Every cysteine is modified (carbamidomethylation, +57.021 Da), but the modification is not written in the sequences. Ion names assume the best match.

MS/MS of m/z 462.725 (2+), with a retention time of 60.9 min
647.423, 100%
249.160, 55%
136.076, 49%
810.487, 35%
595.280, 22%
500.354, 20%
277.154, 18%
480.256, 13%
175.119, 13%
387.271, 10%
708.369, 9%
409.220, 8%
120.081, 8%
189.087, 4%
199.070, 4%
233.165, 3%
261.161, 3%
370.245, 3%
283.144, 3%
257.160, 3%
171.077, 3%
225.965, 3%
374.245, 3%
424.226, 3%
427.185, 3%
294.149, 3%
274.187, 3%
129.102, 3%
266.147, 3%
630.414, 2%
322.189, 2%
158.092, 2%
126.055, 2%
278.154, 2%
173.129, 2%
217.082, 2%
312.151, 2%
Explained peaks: 175.119 = y1 +R | 322.189 = y2 +F | 409.220 = y3 +S | 480.256 = y4 +A | 595.280 = y5 +D | 708.369 = y6 +L | 217.082 = b2 +ES | 158.092 = y1-NH3 | 199.070 = b2-H2O | 312.151 = b3-H2O | 427.185 = b4-H2O | 189.087 = a2 | 120.081 = imm(F)
ID: ESLDASFR
Match probability: 99%
Alternative assignments: none
Elemental formula: C39H61N11O15; Calculated monoisotopic mass: 923.4349 Da; Stretches of unproven order: E1-S2

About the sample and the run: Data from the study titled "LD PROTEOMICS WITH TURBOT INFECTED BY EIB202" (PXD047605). Sample origin: Scophthalmus maximus. Recorded for this sample: material: liver lipid droplets; time: 48 hours post-injection; treatment: PBS injection (control). The digest was prepared with trypsin. Instrument used: Q Exactive HF. Fragmentation used: HCD.